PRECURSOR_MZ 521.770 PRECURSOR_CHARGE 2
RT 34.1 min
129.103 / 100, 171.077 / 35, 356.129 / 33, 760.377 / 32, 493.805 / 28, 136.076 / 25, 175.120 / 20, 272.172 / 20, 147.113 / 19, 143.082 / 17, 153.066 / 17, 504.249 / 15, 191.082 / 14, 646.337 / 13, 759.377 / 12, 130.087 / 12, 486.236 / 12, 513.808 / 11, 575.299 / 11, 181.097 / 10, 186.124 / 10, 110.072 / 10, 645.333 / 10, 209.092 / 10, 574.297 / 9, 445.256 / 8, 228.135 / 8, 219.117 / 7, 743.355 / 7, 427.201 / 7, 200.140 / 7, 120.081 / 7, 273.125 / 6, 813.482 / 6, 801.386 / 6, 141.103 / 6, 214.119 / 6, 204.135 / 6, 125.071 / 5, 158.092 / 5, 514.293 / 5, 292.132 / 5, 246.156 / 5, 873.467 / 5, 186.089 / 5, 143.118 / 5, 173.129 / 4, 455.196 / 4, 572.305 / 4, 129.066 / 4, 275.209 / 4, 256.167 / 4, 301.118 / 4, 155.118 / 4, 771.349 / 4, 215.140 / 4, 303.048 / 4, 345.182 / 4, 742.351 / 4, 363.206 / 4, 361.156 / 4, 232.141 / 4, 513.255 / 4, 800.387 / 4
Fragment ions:
* 143.082 = a2
* 153.066 = b2-H2O
* 158.092 = y1-NH3
* 171.077 = b2
* 175.120 = y1
* 246.156 = y2
* 256.167 = a3
* 445.256 = y4
* 513.255 = precursor-NH3^2+
* 574.297 = y5
* 645.333 = y6
* 742.351 = y7-NH3
* 759.377 = y7
Top candidate: (ac)-AGINAEAQAR
Certainty: 85%
Alternative assignments: none found
Modifications: acetylation on the N-terminus; Molecular formula: C42H71N15O16; Taxon: Bombyx mori; Residues whose order the peaks leave open: A1-G2, A7-Q8

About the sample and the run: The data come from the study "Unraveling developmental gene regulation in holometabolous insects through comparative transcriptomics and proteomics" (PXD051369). Organism(s): Bombyx mori. Sample details: material: whole animal; time: pupa, day 3 post-pupation; stage: pupa. Proteolysis: trypsin. Spectra were acquired by HCD fragmentation; the instrument was Orbitrap Exploris 480.